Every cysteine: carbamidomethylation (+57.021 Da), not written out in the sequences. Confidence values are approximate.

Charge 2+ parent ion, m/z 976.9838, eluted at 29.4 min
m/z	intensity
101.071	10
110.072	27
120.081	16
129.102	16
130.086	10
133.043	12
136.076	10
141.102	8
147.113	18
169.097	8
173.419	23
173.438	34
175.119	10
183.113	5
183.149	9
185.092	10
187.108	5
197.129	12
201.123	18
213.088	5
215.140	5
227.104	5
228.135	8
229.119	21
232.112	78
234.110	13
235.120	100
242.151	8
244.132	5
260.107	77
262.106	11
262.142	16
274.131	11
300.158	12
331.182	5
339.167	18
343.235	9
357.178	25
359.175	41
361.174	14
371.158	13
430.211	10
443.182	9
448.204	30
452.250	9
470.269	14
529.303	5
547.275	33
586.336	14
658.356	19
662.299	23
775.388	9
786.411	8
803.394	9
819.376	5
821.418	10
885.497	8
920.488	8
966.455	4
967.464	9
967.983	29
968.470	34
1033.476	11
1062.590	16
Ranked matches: {"HPSADSLLVEEIDVGEDK": "99%"}
Modified residues: none | Theoretical neutral mass: 1951.9375 Da | Precursor error: +8.0 ppm | Bonds covered: 9 of 17 | Stretches of unproven order: H1-P2, S3-L8, G15-E16
Ion assignments: immonium H (110.072); y1-H2O (129.102); y1-NH3 (130.086); y1 (147.113); b2 (235.120); y2-H2O (244.132); y2 (262.142); internal PSAD (371.158); y4 (448.204); y5 (547.275); y6 (662.299); y7 (775.388); b8-H2O (803.394); b8 (821.418); b9 (920.488); prec-H2O++ (967.983); prec-NH3++ (968.470); y9 (1033.476)

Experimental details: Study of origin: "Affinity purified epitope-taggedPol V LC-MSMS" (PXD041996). Taxonomy: Arabidopsis thaliana. Experimental condition: strain: T87 cell line; material: cultured cells; genotype: stably expressing 3xFLAG-10xHis-NRPE1 and GFP; extract: anti-FLAG affinity purified Pol V complex; medium: JPL3 medium. Digestion of the proteins employed trypsin. Instrument: Q Exactive (fragmentation by HCD).